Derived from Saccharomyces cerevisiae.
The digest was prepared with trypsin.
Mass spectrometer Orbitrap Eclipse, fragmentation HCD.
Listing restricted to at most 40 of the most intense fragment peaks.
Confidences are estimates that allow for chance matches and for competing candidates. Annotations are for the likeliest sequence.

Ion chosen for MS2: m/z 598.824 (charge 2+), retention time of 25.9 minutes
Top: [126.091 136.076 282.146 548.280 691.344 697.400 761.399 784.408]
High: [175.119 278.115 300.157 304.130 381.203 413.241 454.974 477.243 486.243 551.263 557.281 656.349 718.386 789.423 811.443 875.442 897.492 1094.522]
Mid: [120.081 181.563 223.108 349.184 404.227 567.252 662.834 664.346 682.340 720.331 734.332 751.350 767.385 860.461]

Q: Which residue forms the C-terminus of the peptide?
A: R, that is, arginine.

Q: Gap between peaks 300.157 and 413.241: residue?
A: A residue mass of 113.084, that of leucine or isoleucine (L/I), matches the observed gap of 113.084.

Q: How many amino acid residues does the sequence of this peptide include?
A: The peptide has 10 residues.

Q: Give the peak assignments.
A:
y(1) +R	175.119
y(3) +SS	349.184
y(4) +H	486.243
y(5) +A	557.281
y(6) +V	656.349
y(7) +Q	784.408
y(8) +I	897.492
b(2) +(+42.01)-SK(+42.01)	300.157
b(3) +I	413.241
y(7)-NH3	767.385
b(2)-H2O	282.146
K(ac)-NH3 immonium	126.091

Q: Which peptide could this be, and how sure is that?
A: (+42.01)-SK(+42.01)IQVAHSSR 99%

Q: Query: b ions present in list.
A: b2 and b3.

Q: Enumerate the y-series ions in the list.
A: y1, y3, y4, y5, y6, y7 and y8.

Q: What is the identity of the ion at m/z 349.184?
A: That's y(3) at m/z 349.184, in other words the last 3 residues (SSR), charge 1+.